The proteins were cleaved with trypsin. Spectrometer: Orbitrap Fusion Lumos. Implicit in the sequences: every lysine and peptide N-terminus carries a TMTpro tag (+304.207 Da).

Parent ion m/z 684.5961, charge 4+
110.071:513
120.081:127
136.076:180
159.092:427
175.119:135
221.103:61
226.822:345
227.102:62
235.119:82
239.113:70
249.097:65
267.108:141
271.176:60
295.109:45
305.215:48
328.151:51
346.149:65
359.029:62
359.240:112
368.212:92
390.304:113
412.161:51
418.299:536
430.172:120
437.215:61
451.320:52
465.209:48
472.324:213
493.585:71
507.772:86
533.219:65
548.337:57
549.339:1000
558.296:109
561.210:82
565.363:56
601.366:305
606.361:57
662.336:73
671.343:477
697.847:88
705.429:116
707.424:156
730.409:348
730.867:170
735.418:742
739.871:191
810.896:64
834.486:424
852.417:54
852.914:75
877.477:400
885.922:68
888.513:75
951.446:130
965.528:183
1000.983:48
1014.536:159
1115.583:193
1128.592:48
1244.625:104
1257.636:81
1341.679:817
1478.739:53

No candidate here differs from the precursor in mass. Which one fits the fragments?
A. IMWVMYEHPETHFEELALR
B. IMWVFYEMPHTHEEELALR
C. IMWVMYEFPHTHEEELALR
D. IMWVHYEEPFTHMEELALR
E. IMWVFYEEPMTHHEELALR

Candidate A: IMWVMYEHPETHFEELALR.

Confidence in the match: 0.99
Peak annotations: {"imm H": 110.071, "imm F": 120.081, "imm Y": 136.076, "imm W": 159.092, "y1+": 175.119, "int TH-H2O": 221.103, "int PE": 227.102, "int HP": 235.119, "int TH": 239.113, "int EH-H2O": 249.097, "int EH": 267.108, "y2-NH3+": 271.176, "int MY": 295.109, "cleaved tag": 305.215, "int PET": 328.151, "y3+": 359.240, "a1+": 390.304, "int YEH-H2O": 412.161, "b1+": 418.299, "int YEH": 430.172, "int HPET": 465.209, "y4+": 472.324, "y12+++": 493.585, "y8++": 507.772, "b2+": 549.339, "y9++": 558.296, "int MYEH": 561.210, "y5+": 601.366, "y11-H2O++": 662.336, "y11++": 671.343, "b8++": 697.847, "a3+": 707.424, "y6+": 730.409, "y12-H2O++": 730.867, "b3+": 735.418, "y12++": 739.871, "b10++": 810.896, "b4+": 834.486, "b11-H2O++": 852.417, "b11-H2O++ isotope": 852.914, "y7+": 877.477, "y14++": 885.922, "y15++": 951.446, "b5+": 965.528, "y16++": 1000.983, "y8+": 1014.536, "y9+": 1115.583, "b6+": 1128.592, "y10+": 1244.625, "b7+": 1257.636, "y11+": 1341.679, "y12+": 1478.739}